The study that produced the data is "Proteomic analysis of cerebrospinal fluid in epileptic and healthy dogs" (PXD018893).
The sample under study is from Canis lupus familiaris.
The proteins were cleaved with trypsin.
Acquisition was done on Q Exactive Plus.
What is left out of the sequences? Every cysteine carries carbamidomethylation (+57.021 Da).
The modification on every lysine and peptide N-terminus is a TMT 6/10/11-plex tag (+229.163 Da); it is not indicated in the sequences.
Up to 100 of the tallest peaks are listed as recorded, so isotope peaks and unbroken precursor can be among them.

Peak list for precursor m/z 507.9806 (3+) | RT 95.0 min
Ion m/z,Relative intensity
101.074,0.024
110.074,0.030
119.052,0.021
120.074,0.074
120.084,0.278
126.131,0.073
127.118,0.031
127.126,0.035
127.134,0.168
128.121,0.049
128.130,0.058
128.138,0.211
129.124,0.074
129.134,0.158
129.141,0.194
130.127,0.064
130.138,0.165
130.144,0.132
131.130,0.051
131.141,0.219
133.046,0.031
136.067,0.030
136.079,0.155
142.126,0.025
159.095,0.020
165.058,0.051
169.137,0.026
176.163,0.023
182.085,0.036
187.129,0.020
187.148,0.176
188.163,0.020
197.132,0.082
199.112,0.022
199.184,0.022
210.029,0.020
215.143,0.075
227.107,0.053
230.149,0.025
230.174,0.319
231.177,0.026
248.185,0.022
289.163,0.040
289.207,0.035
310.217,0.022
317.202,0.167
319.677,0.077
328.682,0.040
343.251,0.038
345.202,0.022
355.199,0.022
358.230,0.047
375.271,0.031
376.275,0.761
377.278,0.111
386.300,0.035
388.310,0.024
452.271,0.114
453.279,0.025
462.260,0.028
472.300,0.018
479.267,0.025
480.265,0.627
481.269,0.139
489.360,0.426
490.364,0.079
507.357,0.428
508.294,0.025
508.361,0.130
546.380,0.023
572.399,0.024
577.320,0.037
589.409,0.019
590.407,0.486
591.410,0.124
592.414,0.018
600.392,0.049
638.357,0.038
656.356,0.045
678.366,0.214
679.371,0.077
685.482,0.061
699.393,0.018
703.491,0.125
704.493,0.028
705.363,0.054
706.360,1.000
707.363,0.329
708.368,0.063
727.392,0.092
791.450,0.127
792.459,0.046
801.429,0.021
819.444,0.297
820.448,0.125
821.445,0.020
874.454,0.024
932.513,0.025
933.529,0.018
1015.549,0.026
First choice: SYPEILTLK
Confidence in the match: 0.99
Modifications: only the fixed ones | Molecular formula: C66[13C]8H122N12[15N]2O19 | Monoisotopic mass: 1520.9220 Da | Error: -1.3 ppm | Intensity explained: 68% | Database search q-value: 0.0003 | Protein match: Autotaxin (ENPP2, A0A8C0YTW1) | Taxon: Canis lupus | Order taken from the database: none
Peak labels:
| m/z | ion |
|---|---|
| 706.36 | b4 |
| 376.28 | y1 |
| 480.27 | b2 |
| 590.41 | y3 |
| 489.36 | y2 |
| 707.36 | b4 iso1 |
| 819.44 | b5 |
| 131.14 | reporter |
| 678.37 | a4 |
| 128.14 | reporter |
| 129.14 | reporter |
| 127.13 | reporter |
| 317.20 | b1 |
| 130.14 | reporter |
| 129.13 | reporter |
| 481.27 | b2 iso1 |
| 130.14 | reporter |
| 791.45 | a5 |
| 703.49 | y4 |
| 820.45 | b5 iso1 |
| 591.41 | y3 iso1 |
| 452.27 | a2 |
| 377.28 | y1 iso1 |
| 490.36 | y2 iso1 |
| 679.37 | a4 iso1 |
| 126.13 | reporter |
| 130.13 | reporter |
| 708.37 | b4 iso2 |
| 685.48 | y4-H2O |
| 128.13 | reporter |
| 131.13 | reporter |
| 792.46 | a5 iso1 |
| 577.32 | b3 |
| 289.21 | a1 |
| 127.13 | reporter |
| 704.49 | y4 iso1 |
| 453.28 | a2 iso1 |
| 572.40 | y3-H2O |
| 801.43 | b5-H2O |
| 821.45 | b5 iso2 |
| 592.41 | y3 iso2 |